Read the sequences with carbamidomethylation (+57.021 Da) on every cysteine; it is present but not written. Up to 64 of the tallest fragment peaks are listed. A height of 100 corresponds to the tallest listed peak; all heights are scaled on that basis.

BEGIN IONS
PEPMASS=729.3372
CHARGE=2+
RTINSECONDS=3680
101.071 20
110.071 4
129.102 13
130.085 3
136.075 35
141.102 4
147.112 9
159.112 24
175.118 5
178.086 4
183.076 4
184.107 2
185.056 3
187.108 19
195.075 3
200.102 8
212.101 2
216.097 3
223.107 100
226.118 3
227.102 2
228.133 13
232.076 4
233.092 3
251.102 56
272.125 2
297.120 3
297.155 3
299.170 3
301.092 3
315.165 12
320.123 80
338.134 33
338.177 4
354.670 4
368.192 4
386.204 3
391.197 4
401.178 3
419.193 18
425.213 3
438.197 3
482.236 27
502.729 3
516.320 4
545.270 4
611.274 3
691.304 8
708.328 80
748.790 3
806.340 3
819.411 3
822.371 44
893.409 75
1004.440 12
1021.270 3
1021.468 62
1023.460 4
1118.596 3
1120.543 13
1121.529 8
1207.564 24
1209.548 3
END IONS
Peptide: SYSVQANPEGSRY, near certain
Mods: none | Calculated monoisotopic mass: 1456.6583 Da | Bonds covered: 10 of 12 | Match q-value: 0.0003 | Precursor neutral mass: 1456.660 Da | Residues the ladder does not order: S1-Y2, R12-Y13
What each peak is:
* 223.107 = a_2
* 708.328 = y_6
* 320.123 = b_3-H2O
* 893.409 = y_8
* 1021.468 = y_9
* 251.102 = b_2
* 822.371 = y_7
* 136.075 = Imm-Y
* 338.134 = b_3
* 482.236 = y_4
* 159.112 = int SV-CO
* 1207.564 = y_11
* 101.071 = Imm-Q
* 187.108 = int SV
* 419.193 = b_4-H2O
* 1120.543 = y_10
* 228.133 = int VQ
* 1004.440 = y_9-NH3
* 315.165 = int SVQ
* 200.102 = int QA
* 691.304 = y_6-NH3
* 338.177 = y_2
* 354.670 = y_6++
* 502.729 = y_9-NH3++
* 611.274 = y_5
* 425.213 = y_3
* 233.092 = b_2-H2O
* 386.204 = int SVQA
* 297.155 = int SVQ-H2O
* 299.170 = int VQA
* 438.197 = y_8-H2O++
* 227.102 = int PE
* 212.101 = int NP
* 184.107 = int NP-CO

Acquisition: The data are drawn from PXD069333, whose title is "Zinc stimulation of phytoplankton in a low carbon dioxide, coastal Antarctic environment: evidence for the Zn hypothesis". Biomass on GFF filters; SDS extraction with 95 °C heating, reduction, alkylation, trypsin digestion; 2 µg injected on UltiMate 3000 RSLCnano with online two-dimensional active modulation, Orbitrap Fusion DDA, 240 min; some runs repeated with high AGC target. The sample: organism: marine phytoplankton community (marine metagenome); material: seawater particulate biomass on GFF filter; setting: coastal Antarctic surface ocean, shipboard incubation; treatment: iron + zinc. Proteins were subjected to digestion with trypsin. Instrument = Orbitrap Fusion.